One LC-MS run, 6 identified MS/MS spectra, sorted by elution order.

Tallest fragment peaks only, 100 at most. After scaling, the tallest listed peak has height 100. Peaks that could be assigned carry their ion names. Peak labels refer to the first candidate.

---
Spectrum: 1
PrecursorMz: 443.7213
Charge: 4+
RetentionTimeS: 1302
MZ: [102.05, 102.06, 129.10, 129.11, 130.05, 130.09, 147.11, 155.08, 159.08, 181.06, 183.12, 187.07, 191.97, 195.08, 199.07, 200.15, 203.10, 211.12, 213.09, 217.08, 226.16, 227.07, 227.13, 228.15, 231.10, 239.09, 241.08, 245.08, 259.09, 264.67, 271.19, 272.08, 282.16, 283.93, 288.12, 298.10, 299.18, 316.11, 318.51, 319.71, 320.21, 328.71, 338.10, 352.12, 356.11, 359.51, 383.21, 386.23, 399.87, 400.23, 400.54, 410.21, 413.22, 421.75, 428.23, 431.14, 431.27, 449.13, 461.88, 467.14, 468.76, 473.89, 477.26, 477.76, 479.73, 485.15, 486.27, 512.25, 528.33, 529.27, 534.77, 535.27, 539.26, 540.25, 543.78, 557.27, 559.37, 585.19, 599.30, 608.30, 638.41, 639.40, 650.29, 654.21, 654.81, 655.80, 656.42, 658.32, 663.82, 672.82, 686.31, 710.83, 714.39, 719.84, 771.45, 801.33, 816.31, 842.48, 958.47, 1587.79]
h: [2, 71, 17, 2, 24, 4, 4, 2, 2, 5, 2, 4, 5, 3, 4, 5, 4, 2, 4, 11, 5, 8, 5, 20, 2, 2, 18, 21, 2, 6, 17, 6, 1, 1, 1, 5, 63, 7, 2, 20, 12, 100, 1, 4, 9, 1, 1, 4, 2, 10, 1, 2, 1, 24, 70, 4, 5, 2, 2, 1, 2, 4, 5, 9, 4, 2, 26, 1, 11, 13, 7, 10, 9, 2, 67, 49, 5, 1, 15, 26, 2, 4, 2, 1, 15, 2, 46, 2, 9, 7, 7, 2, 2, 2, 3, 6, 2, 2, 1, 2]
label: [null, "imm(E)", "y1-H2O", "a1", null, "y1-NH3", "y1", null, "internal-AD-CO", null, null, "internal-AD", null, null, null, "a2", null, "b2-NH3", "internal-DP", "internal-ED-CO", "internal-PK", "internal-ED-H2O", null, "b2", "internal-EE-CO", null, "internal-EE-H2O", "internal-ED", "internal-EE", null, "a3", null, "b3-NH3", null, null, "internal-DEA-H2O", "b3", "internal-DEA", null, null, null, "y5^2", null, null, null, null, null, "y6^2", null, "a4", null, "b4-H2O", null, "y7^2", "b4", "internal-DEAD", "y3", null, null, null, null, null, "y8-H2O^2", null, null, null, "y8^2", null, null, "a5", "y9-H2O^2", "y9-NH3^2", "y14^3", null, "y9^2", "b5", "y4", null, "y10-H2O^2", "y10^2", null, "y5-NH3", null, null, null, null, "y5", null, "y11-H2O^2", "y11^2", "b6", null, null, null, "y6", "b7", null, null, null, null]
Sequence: RAAEEEDEADPKRQK (confidence 0.99)
Formula: C71H118N24O29

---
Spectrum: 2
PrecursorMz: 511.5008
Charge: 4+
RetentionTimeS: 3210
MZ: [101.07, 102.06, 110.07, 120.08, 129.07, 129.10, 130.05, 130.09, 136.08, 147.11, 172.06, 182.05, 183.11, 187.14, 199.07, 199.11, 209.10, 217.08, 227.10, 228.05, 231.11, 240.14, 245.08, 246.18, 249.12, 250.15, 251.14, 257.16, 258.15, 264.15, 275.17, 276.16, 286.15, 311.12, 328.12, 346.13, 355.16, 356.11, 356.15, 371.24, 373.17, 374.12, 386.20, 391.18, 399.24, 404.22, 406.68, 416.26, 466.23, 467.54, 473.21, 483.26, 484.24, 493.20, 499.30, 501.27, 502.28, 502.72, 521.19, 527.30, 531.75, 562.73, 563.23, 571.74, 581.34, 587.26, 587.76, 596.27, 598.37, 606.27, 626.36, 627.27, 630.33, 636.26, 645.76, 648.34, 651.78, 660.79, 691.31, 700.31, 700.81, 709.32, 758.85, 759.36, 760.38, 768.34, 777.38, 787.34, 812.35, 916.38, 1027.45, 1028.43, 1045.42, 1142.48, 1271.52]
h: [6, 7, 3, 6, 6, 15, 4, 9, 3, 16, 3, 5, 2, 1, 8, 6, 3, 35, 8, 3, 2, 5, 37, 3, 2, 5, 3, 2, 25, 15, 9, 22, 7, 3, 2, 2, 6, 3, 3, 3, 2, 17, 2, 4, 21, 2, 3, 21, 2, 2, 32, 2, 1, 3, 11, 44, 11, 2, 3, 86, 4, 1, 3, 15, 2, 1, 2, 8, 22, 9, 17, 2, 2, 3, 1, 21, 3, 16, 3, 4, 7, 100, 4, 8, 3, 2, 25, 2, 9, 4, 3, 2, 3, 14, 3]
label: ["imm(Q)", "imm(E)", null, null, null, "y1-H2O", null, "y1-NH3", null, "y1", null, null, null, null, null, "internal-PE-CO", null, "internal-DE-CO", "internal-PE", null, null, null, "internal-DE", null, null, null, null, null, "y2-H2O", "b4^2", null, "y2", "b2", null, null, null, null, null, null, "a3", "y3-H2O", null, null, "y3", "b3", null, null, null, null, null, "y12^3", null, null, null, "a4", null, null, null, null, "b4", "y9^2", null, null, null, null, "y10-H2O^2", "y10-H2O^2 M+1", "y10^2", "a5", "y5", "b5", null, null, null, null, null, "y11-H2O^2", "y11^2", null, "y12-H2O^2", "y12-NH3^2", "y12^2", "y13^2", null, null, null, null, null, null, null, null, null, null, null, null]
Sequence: RELQVPEENRADSQDEK (confidence 0.99)
Formula: C82H135N27O34

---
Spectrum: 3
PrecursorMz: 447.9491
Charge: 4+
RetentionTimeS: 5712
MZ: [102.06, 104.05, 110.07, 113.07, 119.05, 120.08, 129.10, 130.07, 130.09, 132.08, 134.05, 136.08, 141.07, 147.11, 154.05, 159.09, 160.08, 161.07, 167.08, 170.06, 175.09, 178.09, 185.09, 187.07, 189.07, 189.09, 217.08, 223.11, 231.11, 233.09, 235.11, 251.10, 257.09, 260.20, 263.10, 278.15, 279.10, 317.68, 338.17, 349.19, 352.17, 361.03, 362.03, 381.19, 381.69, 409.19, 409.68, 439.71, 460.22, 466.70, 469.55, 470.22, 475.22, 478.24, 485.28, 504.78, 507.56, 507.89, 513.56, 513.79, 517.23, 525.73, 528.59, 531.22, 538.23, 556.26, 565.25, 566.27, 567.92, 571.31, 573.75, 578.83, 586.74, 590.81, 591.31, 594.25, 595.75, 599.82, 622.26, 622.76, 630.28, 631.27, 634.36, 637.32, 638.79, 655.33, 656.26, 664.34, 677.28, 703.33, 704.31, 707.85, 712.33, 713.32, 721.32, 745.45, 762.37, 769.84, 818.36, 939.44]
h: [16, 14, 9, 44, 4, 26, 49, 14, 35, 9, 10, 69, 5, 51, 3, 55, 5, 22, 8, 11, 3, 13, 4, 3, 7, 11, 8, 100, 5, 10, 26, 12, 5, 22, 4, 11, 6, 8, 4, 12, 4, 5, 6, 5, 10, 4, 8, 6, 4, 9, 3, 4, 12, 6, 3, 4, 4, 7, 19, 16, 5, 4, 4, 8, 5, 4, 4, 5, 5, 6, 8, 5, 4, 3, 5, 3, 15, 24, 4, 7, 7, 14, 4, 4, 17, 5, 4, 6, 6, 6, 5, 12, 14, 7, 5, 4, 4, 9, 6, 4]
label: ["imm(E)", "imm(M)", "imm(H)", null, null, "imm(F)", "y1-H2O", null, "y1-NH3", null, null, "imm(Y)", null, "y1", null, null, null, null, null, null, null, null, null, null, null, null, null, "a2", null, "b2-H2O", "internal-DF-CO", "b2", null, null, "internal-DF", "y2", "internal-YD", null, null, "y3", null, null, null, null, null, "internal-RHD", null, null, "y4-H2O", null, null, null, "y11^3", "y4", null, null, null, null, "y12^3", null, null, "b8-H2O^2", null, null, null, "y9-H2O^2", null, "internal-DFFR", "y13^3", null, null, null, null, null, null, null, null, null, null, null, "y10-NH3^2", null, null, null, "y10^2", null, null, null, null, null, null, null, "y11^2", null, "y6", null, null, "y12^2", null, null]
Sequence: SYDFFRHDNEEAMK (confidence 0.99)
Formula: C78H109N21O26S

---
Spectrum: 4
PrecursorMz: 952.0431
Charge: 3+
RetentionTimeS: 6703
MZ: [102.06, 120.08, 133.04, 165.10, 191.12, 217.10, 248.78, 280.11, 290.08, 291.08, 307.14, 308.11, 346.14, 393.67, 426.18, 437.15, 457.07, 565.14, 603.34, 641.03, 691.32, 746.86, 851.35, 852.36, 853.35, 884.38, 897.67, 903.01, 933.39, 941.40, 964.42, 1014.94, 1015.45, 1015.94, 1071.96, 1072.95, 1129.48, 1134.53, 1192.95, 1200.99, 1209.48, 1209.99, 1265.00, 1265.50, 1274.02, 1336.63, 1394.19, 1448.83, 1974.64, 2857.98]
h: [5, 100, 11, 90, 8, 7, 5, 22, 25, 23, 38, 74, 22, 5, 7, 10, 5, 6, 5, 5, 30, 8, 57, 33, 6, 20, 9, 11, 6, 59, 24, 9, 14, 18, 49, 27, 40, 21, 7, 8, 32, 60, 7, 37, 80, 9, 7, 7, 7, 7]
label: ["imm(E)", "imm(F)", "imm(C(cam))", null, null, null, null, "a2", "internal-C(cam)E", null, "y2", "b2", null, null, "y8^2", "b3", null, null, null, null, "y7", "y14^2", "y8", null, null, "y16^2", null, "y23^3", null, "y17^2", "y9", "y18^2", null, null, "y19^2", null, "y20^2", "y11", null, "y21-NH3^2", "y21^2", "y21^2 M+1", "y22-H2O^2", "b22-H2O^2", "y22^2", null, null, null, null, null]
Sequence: FC(cam)EC(cam)DNFNC(cam)DRSN(deam)GLIC(cam)GGNGVC(cam)K (confidence 0.98)
Formula: C112H172N36O42S5

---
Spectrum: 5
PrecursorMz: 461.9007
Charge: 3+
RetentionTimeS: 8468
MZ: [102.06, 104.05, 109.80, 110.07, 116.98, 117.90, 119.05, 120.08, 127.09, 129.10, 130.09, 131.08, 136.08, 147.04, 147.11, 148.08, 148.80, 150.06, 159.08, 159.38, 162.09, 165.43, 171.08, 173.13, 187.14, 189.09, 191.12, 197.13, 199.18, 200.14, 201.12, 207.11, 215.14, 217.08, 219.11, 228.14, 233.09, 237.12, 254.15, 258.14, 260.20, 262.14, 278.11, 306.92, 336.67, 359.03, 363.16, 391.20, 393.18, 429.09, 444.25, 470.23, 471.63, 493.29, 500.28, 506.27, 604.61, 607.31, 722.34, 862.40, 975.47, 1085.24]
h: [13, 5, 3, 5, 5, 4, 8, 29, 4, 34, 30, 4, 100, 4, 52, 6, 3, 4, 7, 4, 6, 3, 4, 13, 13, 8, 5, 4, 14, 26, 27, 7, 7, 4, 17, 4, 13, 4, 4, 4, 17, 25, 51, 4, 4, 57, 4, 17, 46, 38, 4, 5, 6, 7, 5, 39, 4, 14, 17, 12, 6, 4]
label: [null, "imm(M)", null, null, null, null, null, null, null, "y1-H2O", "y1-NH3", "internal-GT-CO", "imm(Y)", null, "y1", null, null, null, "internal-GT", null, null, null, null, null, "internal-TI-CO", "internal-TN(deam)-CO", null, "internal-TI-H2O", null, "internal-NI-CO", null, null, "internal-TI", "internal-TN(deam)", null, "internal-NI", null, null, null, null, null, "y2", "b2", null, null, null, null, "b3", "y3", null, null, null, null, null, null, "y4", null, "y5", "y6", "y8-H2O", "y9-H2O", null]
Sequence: YNILGTN(deam)TIMDK (confidence 0.99)
Formula: C60H98N14O21S

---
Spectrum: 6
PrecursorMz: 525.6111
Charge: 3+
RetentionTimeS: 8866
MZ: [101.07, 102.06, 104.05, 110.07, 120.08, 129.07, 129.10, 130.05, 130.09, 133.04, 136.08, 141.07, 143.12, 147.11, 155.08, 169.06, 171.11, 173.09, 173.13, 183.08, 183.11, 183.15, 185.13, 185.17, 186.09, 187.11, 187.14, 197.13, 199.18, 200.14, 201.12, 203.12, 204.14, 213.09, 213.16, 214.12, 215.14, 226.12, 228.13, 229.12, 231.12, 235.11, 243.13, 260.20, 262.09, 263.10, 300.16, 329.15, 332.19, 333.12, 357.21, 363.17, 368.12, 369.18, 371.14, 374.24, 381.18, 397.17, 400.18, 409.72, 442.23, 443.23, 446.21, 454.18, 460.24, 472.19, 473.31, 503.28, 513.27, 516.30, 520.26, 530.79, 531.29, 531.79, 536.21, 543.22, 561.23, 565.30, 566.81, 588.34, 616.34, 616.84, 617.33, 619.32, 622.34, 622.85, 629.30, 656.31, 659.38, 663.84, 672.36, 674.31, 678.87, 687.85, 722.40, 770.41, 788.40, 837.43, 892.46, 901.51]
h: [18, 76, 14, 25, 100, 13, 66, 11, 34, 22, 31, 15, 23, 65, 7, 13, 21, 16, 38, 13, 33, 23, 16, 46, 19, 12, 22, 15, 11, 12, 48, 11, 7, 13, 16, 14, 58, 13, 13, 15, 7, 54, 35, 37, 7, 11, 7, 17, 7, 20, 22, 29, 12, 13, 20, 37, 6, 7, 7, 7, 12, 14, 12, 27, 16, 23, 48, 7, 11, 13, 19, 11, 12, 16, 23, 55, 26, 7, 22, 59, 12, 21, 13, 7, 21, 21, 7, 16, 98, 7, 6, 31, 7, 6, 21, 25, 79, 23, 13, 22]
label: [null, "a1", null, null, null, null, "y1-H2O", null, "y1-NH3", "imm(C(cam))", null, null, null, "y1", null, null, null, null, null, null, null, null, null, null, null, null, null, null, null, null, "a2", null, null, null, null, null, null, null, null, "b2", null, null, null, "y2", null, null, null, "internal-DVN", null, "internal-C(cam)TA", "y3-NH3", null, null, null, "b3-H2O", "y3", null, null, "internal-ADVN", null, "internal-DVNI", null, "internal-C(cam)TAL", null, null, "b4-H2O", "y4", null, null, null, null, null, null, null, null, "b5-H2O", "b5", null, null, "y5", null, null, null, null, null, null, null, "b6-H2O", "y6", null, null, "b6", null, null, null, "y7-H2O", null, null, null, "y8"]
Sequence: EVC(cam)TALLEADVNIK (confidence 0.99)
Formula: C67H115N17O24S

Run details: Species of origin: Homo sapiens. The enzyme used for digestion was trypsin. The technique used to fragment the peptides was HCD.